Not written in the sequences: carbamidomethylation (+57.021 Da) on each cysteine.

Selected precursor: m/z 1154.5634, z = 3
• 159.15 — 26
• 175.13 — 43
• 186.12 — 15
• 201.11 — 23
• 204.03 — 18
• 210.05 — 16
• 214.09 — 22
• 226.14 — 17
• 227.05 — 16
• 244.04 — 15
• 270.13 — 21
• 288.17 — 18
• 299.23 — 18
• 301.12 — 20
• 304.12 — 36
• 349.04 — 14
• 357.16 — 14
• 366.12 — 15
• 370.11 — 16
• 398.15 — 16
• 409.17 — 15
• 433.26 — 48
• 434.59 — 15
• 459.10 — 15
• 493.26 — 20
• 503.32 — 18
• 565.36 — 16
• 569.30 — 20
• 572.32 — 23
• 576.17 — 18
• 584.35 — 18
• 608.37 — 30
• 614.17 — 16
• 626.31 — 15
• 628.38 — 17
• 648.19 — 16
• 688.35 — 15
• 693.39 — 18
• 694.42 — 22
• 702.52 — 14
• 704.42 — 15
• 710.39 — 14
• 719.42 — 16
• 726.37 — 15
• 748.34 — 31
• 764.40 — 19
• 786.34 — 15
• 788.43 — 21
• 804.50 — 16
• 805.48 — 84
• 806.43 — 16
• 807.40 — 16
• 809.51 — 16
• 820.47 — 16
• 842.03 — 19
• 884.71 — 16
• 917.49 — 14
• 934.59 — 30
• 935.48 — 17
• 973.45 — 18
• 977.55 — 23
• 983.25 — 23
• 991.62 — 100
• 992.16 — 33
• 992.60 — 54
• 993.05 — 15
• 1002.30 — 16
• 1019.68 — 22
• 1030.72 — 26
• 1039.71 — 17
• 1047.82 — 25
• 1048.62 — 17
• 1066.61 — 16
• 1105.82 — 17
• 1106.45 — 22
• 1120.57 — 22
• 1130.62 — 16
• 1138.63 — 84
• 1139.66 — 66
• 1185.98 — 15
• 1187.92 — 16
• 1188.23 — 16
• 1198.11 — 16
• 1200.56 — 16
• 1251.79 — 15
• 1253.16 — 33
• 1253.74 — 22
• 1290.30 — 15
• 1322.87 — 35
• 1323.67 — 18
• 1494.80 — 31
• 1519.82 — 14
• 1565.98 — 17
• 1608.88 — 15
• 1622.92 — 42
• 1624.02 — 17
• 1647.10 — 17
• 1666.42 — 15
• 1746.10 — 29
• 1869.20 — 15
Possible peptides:
1. GLNEGTQYALSVTALYASGAGDALFGEGTTLEER, 0.90
Precursor error: +1.4 ppm; Matched intensity: 37%; Cleavages seen: 14 of 33; Precursor neutral mass: 3460.668 Da; Order taken from the database: G1-T6, Q7-S18, G26-E27, T29-L31
Fragment matches:
175.13 y1
304.12 y2
433.26 y3
748.34 y6
805.48 y7
991.62 y9
1138.63 y10
1251.79 y11
1322.87 y12
719.42 y13²⁺
1494.80 y14
1565.98 y15
1622.92 y16
572.32 b6
788.43 y7-NH3
973.45 y9-H2O
1120.57 y10-H2O
917.49 b9-NH3 or y8-NH3
934.59 y8 or b9
806.43 y7+i
1139.66 y10+i
1323.67 y12+i
1624.02 y16+i

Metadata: Protease: trypsin. Fragmentation type: HCD. Fragment tolerance: 0.5 m/z.